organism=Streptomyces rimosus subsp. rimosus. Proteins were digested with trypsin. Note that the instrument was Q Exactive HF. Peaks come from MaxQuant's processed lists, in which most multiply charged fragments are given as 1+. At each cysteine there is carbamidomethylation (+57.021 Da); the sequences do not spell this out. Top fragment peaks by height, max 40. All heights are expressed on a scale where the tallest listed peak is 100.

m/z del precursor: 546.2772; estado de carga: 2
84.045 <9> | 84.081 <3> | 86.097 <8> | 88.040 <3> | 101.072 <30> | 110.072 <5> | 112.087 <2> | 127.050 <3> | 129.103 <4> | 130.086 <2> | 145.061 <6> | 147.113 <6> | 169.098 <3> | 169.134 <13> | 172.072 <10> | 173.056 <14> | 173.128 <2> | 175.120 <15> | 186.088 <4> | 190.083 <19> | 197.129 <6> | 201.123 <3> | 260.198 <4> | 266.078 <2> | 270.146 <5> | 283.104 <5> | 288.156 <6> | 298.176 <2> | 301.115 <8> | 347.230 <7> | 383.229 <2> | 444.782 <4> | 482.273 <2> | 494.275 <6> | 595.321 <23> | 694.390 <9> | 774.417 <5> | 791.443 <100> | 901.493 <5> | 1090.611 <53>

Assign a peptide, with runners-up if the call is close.
DGQPVTGYVR - 99%

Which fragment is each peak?
791.443: y7 | 101.072: imm(Q) | 595.321: y5 | 175.120: y1 | 173.056: b2 | 169.134: internal-PV-CO | 694.390: y6 | 84.045: imm(Q-NH3) | 301.115: b3 | 197.129: internal-PV | 494.275: y4 | 145.061: a2 | 283.104: b3-H2O | 774.417: y7-NH3 | 901.493: y8-H2O | 186.088: internal-GQ | 88.040: a1 | 201.123: internal-VT | 173.128: internal-VT-CO | 112.087: imm(R-NH3) | 298.176: internal-PVT

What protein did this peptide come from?
alpha-amylase (SRIMR7_16610, A0ABY3Z1E6), residues 28 to 37.

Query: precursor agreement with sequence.
By calculation the m/z is 546.2776, which means an error of -0.8 ppm.

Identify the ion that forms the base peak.
It is y7 at m/z 791.443: the last 7 residues (PVTGYVR), charge 1+.

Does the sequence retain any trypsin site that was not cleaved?
Count: 0.